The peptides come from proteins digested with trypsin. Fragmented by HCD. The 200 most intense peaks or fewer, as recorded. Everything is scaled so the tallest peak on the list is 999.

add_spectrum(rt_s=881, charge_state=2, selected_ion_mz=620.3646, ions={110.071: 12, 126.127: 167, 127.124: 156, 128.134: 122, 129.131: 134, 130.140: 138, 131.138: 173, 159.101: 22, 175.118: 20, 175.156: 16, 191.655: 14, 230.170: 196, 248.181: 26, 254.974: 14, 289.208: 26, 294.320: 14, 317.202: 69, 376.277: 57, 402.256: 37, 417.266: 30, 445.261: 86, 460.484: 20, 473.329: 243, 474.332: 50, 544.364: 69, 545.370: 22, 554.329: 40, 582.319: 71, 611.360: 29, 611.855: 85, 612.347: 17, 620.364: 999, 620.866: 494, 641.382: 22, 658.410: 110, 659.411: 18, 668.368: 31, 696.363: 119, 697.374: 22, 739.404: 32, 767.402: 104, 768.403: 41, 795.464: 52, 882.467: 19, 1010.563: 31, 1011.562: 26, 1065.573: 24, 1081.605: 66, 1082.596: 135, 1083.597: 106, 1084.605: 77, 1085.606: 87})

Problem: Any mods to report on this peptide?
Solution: Yes. To report: a TMT 6/10/11-plex tag on the N-terminus and a TMT 6/10/11-plex tag on K7.

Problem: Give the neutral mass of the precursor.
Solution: 1238.715 Da, from (m/z − 1.00728) × 2.

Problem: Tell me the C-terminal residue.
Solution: Lysine, K.

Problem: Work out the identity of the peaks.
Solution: 110.07 immonium H | 126.13 tag reporter | 127.12 tag reporter | 128.13 tag reporter | 129.13 tag reporter | 130.14 tag reporter | 131.14 tag reporter | 230.17 intact tag | 289.21 a1 | 317.20 b1 | 376.28 y1 | 417.27 a2 | 445.26 b2 | 473.33 y2 | 474.33 y2 M+1 | 544.36 y3 | 545.37 y3 M+1 | 554.33 a3 | 582.32 b3 | 611.36 p-H2O++ | 611.86 p-NH3++ | 620.36 p++ | 620.87 p++ M+1 | 641.38 y4-NH3 | 658.41 y4 | 659.41 y4 M+1 | 668.37 a4 | 696.36 b4 | 739.40 a5 | 767.40 b5 | 768.40 b5 M+1 | 795.46 y5

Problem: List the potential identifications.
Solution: (tmt)-SQHNAPK(tmt) [99%]

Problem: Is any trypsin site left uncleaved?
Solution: Zero missed sites.

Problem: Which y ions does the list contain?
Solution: y1, y2, y3, y4 and y5.

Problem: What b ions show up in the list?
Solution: b1, b2, b3, b4 and b5.